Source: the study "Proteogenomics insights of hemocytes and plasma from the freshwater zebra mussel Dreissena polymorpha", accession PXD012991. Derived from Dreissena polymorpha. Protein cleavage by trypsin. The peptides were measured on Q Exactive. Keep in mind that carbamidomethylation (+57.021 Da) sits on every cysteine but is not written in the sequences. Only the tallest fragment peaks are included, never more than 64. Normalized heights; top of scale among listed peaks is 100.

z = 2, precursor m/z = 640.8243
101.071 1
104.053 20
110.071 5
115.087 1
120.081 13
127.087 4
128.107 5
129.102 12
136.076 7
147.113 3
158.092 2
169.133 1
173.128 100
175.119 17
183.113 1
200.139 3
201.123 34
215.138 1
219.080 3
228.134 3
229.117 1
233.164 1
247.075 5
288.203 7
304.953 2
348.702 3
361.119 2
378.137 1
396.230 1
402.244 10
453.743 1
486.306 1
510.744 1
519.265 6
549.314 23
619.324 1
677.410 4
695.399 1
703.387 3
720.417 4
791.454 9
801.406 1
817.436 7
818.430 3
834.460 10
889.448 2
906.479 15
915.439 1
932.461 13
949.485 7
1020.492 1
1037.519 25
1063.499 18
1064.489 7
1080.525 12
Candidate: unassigned